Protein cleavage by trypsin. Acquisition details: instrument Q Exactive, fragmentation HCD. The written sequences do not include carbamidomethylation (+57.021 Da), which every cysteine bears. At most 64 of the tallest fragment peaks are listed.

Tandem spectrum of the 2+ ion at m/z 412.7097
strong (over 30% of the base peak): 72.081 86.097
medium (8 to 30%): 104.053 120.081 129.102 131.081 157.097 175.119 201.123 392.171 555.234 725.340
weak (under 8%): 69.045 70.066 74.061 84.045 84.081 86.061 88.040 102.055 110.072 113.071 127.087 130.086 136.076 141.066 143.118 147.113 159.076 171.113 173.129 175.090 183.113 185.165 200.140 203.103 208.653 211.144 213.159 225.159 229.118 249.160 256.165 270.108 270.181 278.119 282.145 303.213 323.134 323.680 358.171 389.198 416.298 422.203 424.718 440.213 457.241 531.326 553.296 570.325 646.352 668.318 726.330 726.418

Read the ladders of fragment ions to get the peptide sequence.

Neutral mass 823.405 Da (precursor m/z 412.7097, 2+).

Take water plus a proton (19.018) as the start and read the y series from the C-terminus:
y1 175.119: +156.101 = R
y3 392.171: +217.052 = possibly C(+57.02) + G
y4 555.234: +163.063 = Y
y5 668.318: +113.084 = L/I
y6 725.340: +57.022 = G
Subtracting the last y ion from MH+: 99.07 = V

Starting from a proton (1.007), the b series reads from the N-terminus:
b 157.097: +156.090 = possibly R, or G + V
b 270.181: +113.084 = L/I

Putting the steps together: VGLY[217.052]R. This is not a full sequence. L is written for L/I.

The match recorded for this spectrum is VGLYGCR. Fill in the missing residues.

Gap 217.052 -> GC[+57.0215] (217.052)
The peptide's calculated mass is 823.401 Da.

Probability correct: 99%
Assigned peaks: immonium V at 72.081; immonium L/I at 86.097; a2 at 129.102; immonium Y at 136.076; internal GL-CO at 143.118; b2 at 157.097; internal GL at 171.113; y1 at 175.119; b3 at 270.181; y4 2+ at 278.119; y3 at 392.171; y4 at 555.234; y5 at 668.318; y6 at 725.340